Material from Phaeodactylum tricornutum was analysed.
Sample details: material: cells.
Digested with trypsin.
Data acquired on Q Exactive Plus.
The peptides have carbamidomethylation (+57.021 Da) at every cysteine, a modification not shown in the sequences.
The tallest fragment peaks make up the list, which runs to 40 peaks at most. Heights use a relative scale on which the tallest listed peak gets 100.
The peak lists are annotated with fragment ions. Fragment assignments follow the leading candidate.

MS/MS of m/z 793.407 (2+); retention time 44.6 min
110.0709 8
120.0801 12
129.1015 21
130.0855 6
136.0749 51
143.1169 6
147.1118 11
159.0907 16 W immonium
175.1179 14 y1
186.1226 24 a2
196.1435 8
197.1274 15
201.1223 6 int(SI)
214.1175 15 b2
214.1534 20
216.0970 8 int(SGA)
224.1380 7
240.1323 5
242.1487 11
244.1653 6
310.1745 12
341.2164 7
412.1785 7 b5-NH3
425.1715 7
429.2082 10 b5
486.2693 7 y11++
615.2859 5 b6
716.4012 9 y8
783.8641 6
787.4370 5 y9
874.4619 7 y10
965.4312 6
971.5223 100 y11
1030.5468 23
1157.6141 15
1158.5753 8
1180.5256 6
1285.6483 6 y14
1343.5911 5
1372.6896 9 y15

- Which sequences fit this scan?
  NVSGAWPSAGGAVGSIR
Estimated probability: 99%

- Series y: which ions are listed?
  y1, y8, y9, y10, y11, y14 and y15.

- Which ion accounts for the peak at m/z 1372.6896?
  The annotation at m/z 1372.6896 is y15, which stands for the last 15 residues (SGAWPSAGGAVGSIR), charge 1+.

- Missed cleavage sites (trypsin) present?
  Count: 0.

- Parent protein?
  Plant heme peroxidase family profile domain-containing protein (PTTT1_LOCUS40782, A0A8J9XAI2), residues 42 to 58.